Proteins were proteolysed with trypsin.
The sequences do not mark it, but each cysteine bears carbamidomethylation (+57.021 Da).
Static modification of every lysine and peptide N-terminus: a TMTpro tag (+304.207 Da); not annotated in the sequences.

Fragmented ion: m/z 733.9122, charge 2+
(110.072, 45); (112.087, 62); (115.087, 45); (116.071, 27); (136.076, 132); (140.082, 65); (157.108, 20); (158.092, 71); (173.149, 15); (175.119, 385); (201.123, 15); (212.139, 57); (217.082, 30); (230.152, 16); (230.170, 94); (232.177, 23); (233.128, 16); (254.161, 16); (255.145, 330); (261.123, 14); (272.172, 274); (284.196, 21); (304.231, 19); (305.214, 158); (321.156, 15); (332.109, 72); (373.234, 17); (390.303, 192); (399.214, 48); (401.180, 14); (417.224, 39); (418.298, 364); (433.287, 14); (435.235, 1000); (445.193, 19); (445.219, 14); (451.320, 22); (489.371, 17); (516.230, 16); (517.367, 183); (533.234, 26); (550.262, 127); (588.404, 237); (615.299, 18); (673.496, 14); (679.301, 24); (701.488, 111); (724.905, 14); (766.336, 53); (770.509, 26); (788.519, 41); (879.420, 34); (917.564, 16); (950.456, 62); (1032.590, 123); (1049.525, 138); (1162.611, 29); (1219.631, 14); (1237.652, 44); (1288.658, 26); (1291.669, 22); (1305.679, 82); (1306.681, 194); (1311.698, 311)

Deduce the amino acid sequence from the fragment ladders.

From precursor m/z 733.9122 and charge 2+, the neutral mass comes to 1465.810 Da.

y ladder as read from the C-terminus, with water plus a proton (19.018) as the base:
y1 175.119: +156.101 = R
y2 272.172: +97.053 = P
y3 435.235: +163.063 = Y
y4 550.262: +115.027 = D
y5 679.301: +129.039 = E
y6 766.336: +87.035 = S
y7 879.420: +113.084 = L/I
y8 950.456: +71.036 = A
y9 1049.525: +99.069 = V
Mass difference, last y ion to MH+: 417.29 = L/I with the terminal +304.21

b ladder (N-terminus first), start = proton (1.007):
b1 418.298: +417.291 = L/I with the terminal +304.21
b2 517.367: +99.069 = V
b3 588.404: +71.037 = A
b4 701.488: +113.084 = L/I
b5 788.519: +87.031 = S
b6 917.564: +129.045 = E
b7 1032.590: +115.026 = D
How far from the last b ion to MH+ minus water? 416.22 = unidentified residues

The spectrum matches IVAISEDYPR, whose calculated mass is 1465.810 Da. The mass differences alone cannot distinguish L from I.

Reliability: 0.99
Assigned peaks: 435.24 is y3 | 175.12 is y1 | 418.30 is b1 | 255.15 is y2-NH3 | 272.17 is y2 | 588.40 is b3 | 390.30 is a1 | 517.37 is b2 | 305.21 is cleaved tag | 1049.53 is y9 | 136.08 is imm Y | 550.26 is y4 | 1032.59 is b7 | 701.49 is b4 | 332.11 is internal SED | 158.09 is y1-NH3 | 112.09 is imm R-NH3 | 950.46 is y8 | 766.34 is y6 | 788.52 is b5 | 417.22 is y3-H2O | 879.42 is y7 | 217.08 is internal SE | 770.51 is b5-H2O | 533.23 is y4-NH3 | 679.30 is y5 | 284.20 is internal VAI | 157.11 is y1-H2O | 445.19 is internal ISED | 489.37 is a2 | 917.56 is b6 | 233.13 is internal YP-CO | 254.16 is y2-H2O | 201.12 is internal IS | 724.91 is precursor-H2O++ | 261.12 is internal YP | 673.50 is a4